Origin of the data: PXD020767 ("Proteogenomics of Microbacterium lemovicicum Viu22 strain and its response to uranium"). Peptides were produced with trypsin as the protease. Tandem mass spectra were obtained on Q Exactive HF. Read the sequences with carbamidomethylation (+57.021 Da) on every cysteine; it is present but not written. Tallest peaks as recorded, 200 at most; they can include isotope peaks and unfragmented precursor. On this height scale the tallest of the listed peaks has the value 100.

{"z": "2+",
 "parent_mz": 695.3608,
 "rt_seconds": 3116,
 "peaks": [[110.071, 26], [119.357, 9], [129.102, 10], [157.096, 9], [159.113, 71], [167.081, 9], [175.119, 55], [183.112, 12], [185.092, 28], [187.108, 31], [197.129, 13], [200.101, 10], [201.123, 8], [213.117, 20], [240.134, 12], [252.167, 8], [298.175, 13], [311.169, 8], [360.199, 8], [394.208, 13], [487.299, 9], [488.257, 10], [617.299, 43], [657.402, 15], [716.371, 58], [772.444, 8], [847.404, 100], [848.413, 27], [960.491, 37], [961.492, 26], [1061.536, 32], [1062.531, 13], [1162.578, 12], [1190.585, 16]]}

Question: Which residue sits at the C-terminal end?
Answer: Residue: arginine (R).

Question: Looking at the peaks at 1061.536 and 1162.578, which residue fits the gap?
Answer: The step is 101.042; threonine (T) has residue mass 101.048 and matches it.

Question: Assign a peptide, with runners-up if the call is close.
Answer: AGVTTIMVEQNAR (0.99)

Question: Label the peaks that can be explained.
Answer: {"129.102": "int(GV-CO)", "157.096": "int(GV)", "175.119": "y_1+", "183.112": "int(VT-H2O)", "201.123": "int(VT)", "311.169": "b_4-H2O+", "360.199": "y_3+", "488.257": "y_4+", "617.299": "y_5+", "716.371": "y_6+", "847.404": "y_7+", "848.413": "y_7+ isotope", "960.491": "y_8+", "961.492": "y_8+ isotope", "1061.536": "y_9+", "1062.531": "y_9+ isotope", "1162.578": "y_10+"}

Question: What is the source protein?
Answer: ABC transporter ATP-binding protein (F6W70_14180, A0AAD3X1I4, Microbacterium maritypicum), residues 200 to 212; it is shared, with other genes numbering 2.

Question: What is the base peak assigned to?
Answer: At m/z 847.404 the ion is y_7+, which denotes the last 7 residues (MVEQNAR), charge 1+.

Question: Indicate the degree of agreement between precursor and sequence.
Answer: Using the theoretical m/z of 695.3614, one obtains an error of -0.8 ppm.